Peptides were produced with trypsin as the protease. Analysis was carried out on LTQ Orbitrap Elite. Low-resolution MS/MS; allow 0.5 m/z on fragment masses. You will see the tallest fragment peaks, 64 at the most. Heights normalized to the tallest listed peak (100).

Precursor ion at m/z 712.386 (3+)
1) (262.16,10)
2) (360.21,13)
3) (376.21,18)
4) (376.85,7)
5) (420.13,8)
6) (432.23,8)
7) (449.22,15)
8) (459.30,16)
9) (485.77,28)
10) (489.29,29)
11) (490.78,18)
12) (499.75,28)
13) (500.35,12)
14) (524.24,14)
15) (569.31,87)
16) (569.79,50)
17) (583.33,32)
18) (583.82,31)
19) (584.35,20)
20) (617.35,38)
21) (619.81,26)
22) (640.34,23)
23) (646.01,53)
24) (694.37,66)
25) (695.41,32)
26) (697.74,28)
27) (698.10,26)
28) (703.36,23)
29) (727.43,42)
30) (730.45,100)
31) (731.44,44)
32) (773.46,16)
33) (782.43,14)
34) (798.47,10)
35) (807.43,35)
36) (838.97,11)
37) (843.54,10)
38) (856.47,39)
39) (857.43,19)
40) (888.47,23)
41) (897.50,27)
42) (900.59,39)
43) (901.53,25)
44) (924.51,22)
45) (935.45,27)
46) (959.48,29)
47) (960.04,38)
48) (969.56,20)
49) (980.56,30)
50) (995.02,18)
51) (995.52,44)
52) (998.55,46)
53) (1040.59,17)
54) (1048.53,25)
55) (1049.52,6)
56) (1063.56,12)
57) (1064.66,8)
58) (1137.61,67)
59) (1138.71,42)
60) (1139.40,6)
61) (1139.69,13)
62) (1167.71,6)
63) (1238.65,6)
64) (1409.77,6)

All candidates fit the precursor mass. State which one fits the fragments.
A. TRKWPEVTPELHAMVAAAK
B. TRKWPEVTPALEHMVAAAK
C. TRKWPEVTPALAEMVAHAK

B
b and y ion matches: 18 for A, 23 for B and 17 for C.

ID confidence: firm
Explained peaks:
mz,ion
360.21,y4
449.22,b7 2+
459.30,y5
499.75,b8 2+
569.31,y11 2+
583.82,b10 2+
619.81,y12 2+
640.34,b11 2+ or b17 3+
727.43,y7
773.46,b13 2+ or y15-H2O 2+
782.43,y15 2+
798.47,b6
838.97,b14 2+
856.47,y8
857.43,y8 isotope
888.47,b15 2+
897.50,b7
959.48,b17 2+
969.56,y9
980.56,b8-H2O
995.52,b18 2+
998.55,b8
1040.59,y10
1137.61,y11
1138.71,y11 isotope
1238.65,y12